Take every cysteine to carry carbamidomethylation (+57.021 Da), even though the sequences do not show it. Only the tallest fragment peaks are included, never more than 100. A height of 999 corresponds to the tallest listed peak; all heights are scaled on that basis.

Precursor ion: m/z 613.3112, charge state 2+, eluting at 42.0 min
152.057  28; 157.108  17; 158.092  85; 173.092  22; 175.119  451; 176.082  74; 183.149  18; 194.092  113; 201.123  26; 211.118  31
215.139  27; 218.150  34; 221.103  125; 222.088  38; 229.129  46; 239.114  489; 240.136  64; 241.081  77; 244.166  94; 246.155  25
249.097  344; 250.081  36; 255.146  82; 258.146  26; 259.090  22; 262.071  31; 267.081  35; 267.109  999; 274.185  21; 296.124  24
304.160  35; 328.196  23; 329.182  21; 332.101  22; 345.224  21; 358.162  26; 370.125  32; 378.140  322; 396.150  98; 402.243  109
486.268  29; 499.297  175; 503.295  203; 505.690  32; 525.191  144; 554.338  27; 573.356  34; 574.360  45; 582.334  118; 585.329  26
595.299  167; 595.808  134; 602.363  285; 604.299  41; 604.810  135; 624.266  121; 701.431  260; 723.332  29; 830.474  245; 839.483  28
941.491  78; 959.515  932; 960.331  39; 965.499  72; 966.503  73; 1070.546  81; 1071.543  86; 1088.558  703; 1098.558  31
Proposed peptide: HEEEVVTGVAR (very high, 99%)
Mods: none
Elemental formula: C51H84N16O19
Precursor mass error: -1.6 ppm
Matched intensity: 75%
Cleavages seen: 10 of 10
Protein match: D-beta-hydroxybutyrate dehydrogenase (bdh-2, Q5LPM5)
Position in protein: 59-69
Observed mass: 1224.608 Da
Ion assignments: 157.108 [y1-H2O] | 158.092 [y1-NH3] | 175.119 [y1] | 201.123 [internal VT] | 229.129 [y2-NH3] | 239.114 [a2] | 240.136 [internal VTG-H2O] | 241.081 [internal EE-H2O] | 246.155 [y2] | 249.097 [b2-H2O] | 258.146 [internal VTG] | 259.090 [internal EE] | 267.109 [b2] | 328.196 [y3-NH3] | 329.182 [internal TGVA] | 345.224 [y3] | 358.162 [internal EEV] | 378.140 [b3-H2O] | 396.150 [b3] | 402.243 [y4] | 486.268 [y5-NH3] | 503.295 [y5] | 525.191 [b4] | 585.329 [y6-NH3] | 602.363 [y6] | 604.299 [p-H2O(2+)] | 624.266 [b5] | 701.431 [y7] | 723.332 [b6] | 830.474 [y8] | 959.515 [y9] | 1070.546 [y10-H2O] | 1071.543 [y10-NH3] | 1088.558 [y10]

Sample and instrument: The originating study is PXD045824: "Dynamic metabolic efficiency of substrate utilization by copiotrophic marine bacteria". The study covers Alteromonas macleodii and Ruegeria pomeroyi DSS-3. Sample conditions: strain: DSS-3; material: cells; medium: acetate. Digestion: trypsin. The experiment used Orbitrap Fusion as its mass spectrometer.